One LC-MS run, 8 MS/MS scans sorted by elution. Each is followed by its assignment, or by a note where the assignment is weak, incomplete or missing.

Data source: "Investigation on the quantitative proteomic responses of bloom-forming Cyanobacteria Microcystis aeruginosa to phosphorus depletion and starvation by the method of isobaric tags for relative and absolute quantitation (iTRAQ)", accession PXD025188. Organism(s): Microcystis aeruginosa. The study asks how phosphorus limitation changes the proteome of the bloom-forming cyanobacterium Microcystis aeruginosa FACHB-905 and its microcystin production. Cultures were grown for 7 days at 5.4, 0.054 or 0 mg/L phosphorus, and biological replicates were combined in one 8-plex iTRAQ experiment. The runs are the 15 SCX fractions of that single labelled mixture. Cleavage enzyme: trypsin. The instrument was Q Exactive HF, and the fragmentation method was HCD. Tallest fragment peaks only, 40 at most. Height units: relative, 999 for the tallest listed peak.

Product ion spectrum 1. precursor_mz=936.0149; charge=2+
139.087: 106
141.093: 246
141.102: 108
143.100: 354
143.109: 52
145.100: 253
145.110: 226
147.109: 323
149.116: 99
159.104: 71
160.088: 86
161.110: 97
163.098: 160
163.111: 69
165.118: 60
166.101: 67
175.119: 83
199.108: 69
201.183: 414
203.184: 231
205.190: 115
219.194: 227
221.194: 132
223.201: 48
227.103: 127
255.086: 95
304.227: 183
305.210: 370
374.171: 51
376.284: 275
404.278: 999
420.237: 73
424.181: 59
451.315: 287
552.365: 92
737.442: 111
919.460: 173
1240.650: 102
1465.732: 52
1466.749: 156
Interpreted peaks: 404.28 b(1), 305.21 whole tag, 451.32 y(1), 376.28 a(1), 737.44 y(4), 552.37 y(2), 1465.73 y(10), 374.17 internal PEF
Peptide call: (+304.21)-VPEPEFEGQTK(+304.21) via the M+2 peak (70%) / another sequence or form (30%)

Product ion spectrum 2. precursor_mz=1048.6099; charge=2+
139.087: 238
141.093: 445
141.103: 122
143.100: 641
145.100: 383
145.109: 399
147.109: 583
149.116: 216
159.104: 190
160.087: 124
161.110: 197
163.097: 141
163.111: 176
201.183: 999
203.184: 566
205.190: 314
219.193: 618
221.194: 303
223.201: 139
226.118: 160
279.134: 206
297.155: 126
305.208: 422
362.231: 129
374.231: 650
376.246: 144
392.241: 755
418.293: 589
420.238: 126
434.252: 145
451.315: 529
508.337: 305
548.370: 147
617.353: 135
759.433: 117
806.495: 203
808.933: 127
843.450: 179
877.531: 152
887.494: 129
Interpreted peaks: 392.24 b(1), 451.32 y(1), 305.21 whole tag, 508.34 y(2), 806.50 y(5), 877.53 y(6), 617.35 b(3), 887.49 b(6), 759.43 b(5)
Peptide call: (+304.21)-SPQAAQFALAGLQGK(+304.21) via the M+1 peak (99%)
PTMs: an iTRAQ 8-plex tag on the N-terminus and an iTRAQ 8-plex tag on K15
Matched intensity: 22%
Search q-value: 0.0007

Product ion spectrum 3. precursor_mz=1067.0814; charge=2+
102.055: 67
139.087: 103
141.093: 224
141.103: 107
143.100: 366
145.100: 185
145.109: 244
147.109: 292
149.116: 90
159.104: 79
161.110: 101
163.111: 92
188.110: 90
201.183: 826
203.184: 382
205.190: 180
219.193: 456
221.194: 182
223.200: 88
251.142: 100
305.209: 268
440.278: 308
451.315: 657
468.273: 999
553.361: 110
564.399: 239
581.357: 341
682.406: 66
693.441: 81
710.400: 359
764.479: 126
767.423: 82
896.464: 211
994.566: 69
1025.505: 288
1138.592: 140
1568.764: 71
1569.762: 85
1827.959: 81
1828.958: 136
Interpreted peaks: 468.27 b(1), 451.32 y(1), 710.40 b(3), 581.36 b(2), 440.28 a(1), 1025.51 b(6), 305.21 whole tag, 564.40 y(2), 896.46 b(5), 1138.59 b(7), 764.48 y(4), 553.36 a(2), 1569.76 b(11) isotope, 767.42 b(4), 693.44 y(3), 1568.76 b(11), 994.57 y(6), 102.06 imm(E), 682.41 a(3)
Peptide call: (+304.21)-YLEGEELTEAEIK(+304.21) via the M+1 peak (99%)
PTMs: an iTRAQ 8-plex tag on the N-terminus and an iTRAQ 8-plex tag on K13
Matched intensity: 51%
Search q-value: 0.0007

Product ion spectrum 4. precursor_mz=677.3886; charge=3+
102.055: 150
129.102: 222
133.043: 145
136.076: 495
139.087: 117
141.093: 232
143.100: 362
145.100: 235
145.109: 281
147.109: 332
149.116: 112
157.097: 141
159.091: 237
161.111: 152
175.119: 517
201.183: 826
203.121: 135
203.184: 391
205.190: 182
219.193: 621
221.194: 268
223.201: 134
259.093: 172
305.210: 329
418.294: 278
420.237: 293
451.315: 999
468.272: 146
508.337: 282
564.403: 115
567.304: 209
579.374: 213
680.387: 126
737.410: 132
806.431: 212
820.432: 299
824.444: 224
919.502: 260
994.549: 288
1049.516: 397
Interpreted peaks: 451.32 y(1), 305.21 whole tag, 420.24 b(1), 994.55 b(7), 824.44 b(5), 806.43 b(5)-H2O, 567.30 b(2), 102.06 imm(E), 737.41 b(4), 680.39 b(3), 564.40 y(2)
Peptide call: (+304.21)-DFLGSLGVEEGGLK(+304.21) via the M+1 peak (99%)
PTMs: an iTRAQ 8-plex tag on the N-terminus and an iTRAQ 8-plex tag on K14
Matched intensity: 27%
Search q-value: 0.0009

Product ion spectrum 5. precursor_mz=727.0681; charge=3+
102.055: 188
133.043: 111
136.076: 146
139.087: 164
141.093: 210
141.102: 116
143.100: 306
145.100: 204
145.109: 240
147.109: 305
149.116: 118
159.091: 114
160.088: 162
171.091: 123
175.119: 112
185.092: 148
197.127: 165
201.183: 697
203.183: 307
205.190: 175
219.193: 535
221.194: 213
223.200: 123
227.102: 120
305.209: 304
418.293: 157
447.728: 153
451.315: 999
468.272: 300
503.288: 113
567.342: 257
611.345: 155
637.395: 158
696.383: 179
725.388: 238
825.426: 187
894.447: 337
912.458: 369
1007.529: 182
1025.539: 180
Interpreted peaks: 451.32 y(1), 912.46 b(5), 894.45 b(5)-H2O, 305.21 whole tag, 468.27 b(1), 567.34 b(2), 725.39 y(3), 102.06 imm(E), 825.43 b(4), 1007.53 b(6)-H2O, 1025.54 b(6), 696.38 b(3), 611.35 y(2), 136.08 imm(Y), 133.04 imm(C(cam))
Peptide call: (+304.21)-YVEESIITTLNC(+57.02)K(+304.21) via the M+1 peak (99%)
PTMs: an iTRAQ 8-plex tag on the N-terminus, carbamidomethylation on C12 and an iTRAQ 8-plex tag on K13
Matched intensity: 44%
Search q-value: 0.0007

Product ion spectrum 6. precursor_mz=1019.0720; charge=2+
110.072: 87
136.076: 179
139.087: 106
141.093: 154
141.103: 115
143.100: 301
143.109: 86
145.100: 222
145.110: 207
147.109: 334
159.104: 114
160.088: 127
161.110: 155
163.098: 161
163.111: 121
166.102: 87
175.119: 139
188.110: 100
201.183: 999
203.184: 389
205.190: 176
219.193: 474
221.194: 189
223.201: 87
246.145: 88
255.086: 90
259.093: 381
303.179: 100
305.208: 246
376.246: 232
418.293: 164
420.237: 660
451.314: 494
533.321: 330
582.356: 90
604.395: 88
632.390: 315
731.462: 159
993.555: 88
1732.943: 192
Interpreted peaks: 420.24 b(1), 451.31 y(1), 533.32 b(2), 632.39 b(3), 136.08 imm(Y), 731.46 b(4), 582.36 y(2), 604.40 a(3), 993.56 b(6)
Peptide call: (+304.21)-DLVVFDGYLQMK(+304.21) via the M+1 peak (99%)
PTMs: an iTRAQ 8-plex tag on the N-terminus and an iTRAQ 8-plex tag on K12
Matched intensity: 27%
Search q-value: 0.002

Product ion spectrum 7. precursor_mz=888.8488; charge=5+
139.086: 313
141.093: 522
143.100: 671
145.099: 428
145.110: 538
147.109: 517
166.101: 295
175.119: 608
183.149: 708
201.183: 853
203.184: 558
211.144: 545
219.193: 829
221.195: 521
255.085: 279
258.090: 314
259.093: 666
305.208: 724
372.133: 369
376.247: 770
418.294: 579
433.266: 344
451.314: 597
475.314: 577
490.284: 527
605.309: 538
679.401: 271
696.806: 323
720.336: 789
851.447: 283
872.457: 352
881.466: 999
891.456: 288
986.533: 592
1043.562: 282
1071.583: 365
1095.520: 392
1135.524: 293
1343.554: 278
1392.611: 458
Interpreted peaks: 881.47 b(11)^2+, 720.34 y(6), 376.25 b(1), 183.15 internal PI-CO, 175.12 y(1), 986.53 b(13)^2+, 475.31 b(2), 211.14 internal PI, 605.31 y(5), 490.28 y(4), 1392.61 y(12), 1095.52 b(8), 372.13 internal PC(+57.02)N, 1071.58 b(15)^2+, 872.46 b(11)-H2O^2+, 696.81 y(12)^2+, 258.09 internal PC(+57.02), 1135.52 y(10), 851.45 b(6), 679.40 b(4)
Peptide call: (+304.21)-AVGFGDEDFSK(+304.21)PIIGIANGFSTITPC(+57.02)NMGIN(+0.98)DLAMR via the M+2 peak (85%) / (+304.21)-AVGFGDEDFSK(+304.21)PIIGIANGFSTITPC(+57.02)N(+0.98)MGINDLAMR via the M+2 peak (5%)
PTMs: an iTRAQ 8-plex tag on the N-terminus, an iTRAQ 8-plex tag on K11, carbamidomethylation on C26 and deamidation on N31
Matched intensity: 50%

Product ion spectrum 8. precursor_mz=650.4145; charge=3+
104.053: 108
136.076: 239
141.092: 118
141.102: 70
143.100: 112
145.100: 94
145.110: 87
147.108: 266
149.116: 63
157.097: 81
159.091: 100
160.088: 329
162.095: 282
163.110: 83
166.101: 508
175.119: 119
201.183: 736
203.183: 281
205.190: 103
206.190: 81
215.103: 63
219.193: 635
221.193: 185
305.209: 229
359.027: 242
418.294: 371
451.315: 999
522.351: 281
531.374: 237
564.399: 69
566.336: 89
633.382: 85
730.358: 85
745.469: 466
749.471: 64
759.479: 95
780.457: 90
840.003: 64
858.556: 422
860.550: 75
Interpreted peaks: 451.32 y(1), 745.47 b(4), 858.56 b(5), 418.29 b(1), 522.35 y(2), 531.37 b(2), 305.21 whole tag, 749.47 y(5)
Peptide call: (+304.21)-LIVDLIVEGGLAK(+304.21) via the M+1 peak (99%)
PTMs: an iTRAQ 8-plex tag on the N-terminus and an iTRAQ 8-plex tag on K13
Matched intensity: 35%
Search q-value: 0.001